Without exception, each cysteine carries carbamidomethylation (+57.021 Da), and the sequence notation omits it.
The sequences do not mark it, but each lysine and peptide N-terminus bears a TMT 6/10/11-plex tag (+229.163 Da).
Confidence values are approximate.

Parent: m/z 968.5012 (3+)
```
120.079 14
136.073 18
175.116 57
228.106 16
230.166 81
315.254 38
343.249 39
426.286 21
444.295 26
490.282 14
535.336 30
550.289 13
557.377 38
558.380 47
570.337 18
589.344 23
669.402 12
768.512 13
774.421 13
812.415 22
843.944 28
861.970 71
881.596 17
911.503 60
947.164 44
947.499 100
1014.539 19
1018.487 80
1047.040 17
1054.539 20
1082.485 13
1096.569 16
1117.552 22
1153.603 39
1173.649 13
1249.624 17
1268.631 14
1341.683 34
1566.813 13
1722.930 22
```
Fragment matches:
- y1, 175.12
- y4, 550.29
- y6, 812.42
- y8, 1054.54
- y9, 1153.60
- y10, 1268.63
- y12, 1722.93
- y12^2+, 861.97
- y13^2+, 911.50
- b1, 343.25
- b2, 490.28
- b7, 1082.49
- y17-17^2+, 1117.55
- b2-64, 426.29
- b3-64, 589.34
- b5-64, 774.42
- b7-64, 1018.49
- a1, 315.25
- precursor-64^3+, 947.16
- internal-PKD, 570.34
- internal-DVPK, 669.40
- imm. F, 120.08
- imm. Y, 136.07
- tag ion, 230.17
- precursor-64^3+ 13C, 947.50
Likeliest peptide: LM(ox)YGQEDVPKDVLEYVVFER
Certainty: confident
Mods: oxidation on M2
Molecular formula: C127[13C]8H209N27[15N]2O39S
Theoretical neutral mass: 2902.5192 Da
Error: -12.9 ppm
Matched intensity: 72%
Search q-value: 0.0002
Source protein: Large ribosomal subunit protein mL45 (Mrpl45, Q9D0Q7)
Measured neutral mass: 2902.482 Da
Residues the ladder does not order: Y3-D7, P9-K10, L13-E14, Y15-V16, V17-E19

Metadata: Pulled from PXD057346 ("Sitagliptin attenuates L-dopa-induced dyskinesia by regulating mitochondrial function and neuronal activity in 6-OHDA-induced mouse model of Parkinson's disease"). organism=Mus musculus. Cleavage enzyme: trypsin. Instrument and fragmentation method: Orbitrap Exploris 240, HCD.